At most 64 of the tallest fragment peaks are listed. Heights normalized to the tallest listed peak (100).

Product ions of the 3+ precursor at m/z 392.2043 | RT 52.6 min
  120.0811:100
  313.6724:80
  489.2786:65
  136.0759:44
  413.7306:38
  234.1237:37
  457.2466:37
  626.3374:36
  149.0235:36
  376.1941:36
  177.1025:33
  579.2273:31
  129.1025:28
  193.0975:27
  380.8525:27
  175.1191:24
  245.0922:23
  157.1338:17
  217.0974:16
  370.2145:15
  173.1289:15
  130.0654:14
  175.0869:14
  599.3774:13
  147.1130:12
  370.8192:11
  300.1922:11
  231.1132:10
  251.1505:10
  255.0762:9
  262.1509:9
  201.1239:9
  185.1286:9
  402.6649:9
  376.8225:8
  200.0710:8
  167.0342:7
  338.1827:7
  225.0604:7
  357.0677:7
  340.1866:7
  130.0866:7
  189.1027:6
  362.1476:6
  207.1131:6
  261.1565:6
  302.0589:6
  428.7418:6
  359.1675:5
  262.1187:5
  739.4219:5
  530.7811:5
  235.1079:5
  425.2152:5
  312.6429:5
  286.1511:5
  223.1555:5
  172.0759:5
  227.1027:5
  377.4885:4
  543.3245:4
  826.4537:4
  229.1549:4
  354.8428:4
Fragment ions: {"120.0811": "immonium F", "173.1289": "int. SL-CO", "175.1191": "y1", "201.1239": "int. SL", "207.1131": "int. FS-CO", "217.0974": "int. FS-H2O", "223.1555": "int. LH-CO", "234.1237": "a2", "235.1079": "int. FS", "245.0922": "b2-NH3", "251.1505": "int. LH", "262.1187": "b2", "262.1509": "y2", "313.6724": "y5++", "338.1827": "int. SLH", "359.1675": "y3-NH3", "370.2145": "y6++", "376.1941": "y3", "413.7306": "y7++", "425.2152": "int. SSLH", "457.2466": "y8++", "489.2786": "y4", "530.7811": "y9++", "626.3374": "y5", "739.4219": "y6", "826.4537": "y7"}
First choice: NFSSLHLNSR (0.99)
Calculated monoisotopic mass: 1173.5891 Da | Precursor error: +1.7 ppm | Matched intensity: 56% | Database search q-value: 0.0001 | Species: Homo sapiens | Measured neutral mass: 1173.591 Da | Order not fixed by the main ion series: none

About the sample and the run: Biological source: Homo sapiens. The study examines the role of APOL2 in liver fibrosis and how a natural small molecule acting on APOL2-mediated ER stress relieves fibrosis. Immunoprecipitation-mass spectrometry with an anti-APOL2 antibody, against an IgG control, was used to find APOL2 interaction partners in TGF-β1-stimulated LX-2 hepatic stellate cells. Experimental condition: strain: LX-2; material: cell lysate; treatment: TGF-β1. The peptides come from proteins digested with trypsin. The instrument in this experiment was Q Exactive; ions were fragmented by HCD.